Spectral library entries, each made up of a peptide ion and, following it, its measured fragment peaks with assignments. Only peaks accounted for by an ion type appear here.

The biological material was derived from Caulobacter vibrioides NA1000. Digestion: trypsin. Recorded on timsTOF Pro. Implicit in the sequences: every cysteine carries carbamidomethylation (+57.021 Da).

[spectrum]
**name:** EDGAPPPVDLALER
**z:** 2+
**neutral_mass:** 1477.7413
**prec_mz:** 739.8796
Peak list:
[227.066] 2 b2-H2O
[284.086] 4 b3-H2O
[302.096] 2 b3
[345.140] 5 a4
[355.126] 2 b4-H2O
[373.134] 5 b4
[442.194] 1 a5
[470.186] 3 b5
[488.277] 1 y4
[601.366] 3 y5
[716.401] 1 y6
[912.515] 11 y8
[1009.569] 24 y9
[1106.621] 100 y10
Confidence: 99%

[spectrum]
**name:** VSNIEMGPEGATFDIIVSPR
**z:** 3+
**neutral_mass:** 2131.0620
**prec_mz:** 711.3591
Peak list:
[263.100] 15 int. FD
[272.171] 12 y2
[359.206] 32 y3
[414.232] 14 b4
[458.270] 82 y4
[571.356] 100 y5
[674.322] 28 b6
[684.440] 52 y6
[729.880] 21 y14 2+
[731.337] 21 b7
[795.403] 21 y15 2+
[799.474] 91 y7
[946.535] 10 y8
[947.545] 10 y8 isotope
[1008.496] 11 y19-NH3 2+
[1047.580] 21 y9
[1186.541] 10 b12
[1440.747] 20 y14-H2O
Confidence: 99%

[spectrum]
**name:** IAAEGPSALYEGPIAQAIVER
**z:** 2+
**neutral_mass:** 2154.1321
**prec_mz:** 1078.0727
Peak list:
[304.161] 2 y2
[385.211] 4 b4
[403.233] 4 y3
[442.229] 2 b5
[516.313] 4 y4
[587.346] 4 y5
[608.297] 2 b7-H2O
[626.317] 7 b7
[679.341] 6 b8-H2O
[697.352] 7 b8
[715.415] 2 y6
[786.447] 6 y7
[810.436] 8 b9
[950.496] 4 y18 2+
[973.492] 3 b10
[986.016] 6 y19 2+
[996.581] 4 y9
[1053.607] 13 y10
[1182.656] 6 y11
[1345.700] 3 y12
[1770.934] 9 y17
[2155.141] 100 prec
Confidence: 99%